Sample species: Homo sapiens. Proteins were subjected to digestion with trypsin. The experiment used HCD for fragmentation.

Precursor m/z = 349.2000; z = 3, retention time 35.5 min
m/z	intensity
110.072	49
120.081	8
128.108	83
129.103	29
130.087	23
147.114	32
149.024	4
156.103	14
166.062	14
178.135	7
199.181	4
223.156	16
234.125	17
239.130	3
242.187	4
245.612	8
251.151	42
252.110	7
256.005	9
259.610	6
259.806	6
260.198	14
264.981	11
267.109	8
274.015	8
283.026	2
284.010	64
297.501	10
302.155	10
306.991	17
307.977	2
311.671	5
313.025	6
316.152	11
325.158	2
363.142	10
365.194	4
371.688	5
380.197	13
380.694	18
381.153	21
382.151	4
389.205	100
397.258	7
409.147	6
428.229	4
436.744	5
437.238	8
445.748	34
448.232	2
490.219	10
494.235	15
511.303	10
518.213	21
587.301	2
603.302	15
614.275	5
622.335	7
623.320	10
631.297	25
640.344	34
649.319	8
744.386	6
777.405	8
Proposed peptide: (ac)-LLHENHLK 99%
Elemental formula: C47H76N14O13
Calculated monoisotopic mass: 1044.5716 Da
Precursor error: +6.2 ppm
Protein: Anoctamin-6 (ANO6, Q4KMQ2)
Residues: 877-884
Species: Homo sapiens
Fragment ions: 147.114 = y1, 260.198 = y2, 397.258 = y3, 511.303 = y4, 640.344 = y5, 777.405 = y6, 389.205 = y6(2+), 259.806 = y6(3+), 445.748 = y7(2+), 297.501 = y7(3+), 156.103 = b1, 129.103 = y1-18, 130.087 = y1-17, 242.187 = y2-18, 622.335 = y5-18, 623.320 = y5-17, 311.671 = y5-18(2+), 380.197 = y6-18(2+), 380.694 = y6-17(2+), 436.744 = y7-18(2+), 437.238 = y7-17(2+), 128.108 = a1, 223.156 = internal LH-28, 251.151 = internal LH, 252.110 = internal NH, 267.109 = internal HE, 363.142 = internal HEN-18, 365.194 = internal NHL, 381.153 = internal HEN, 494.235 = internal LHEN, 518.213 = internal HENH, 110.072 = imm(H)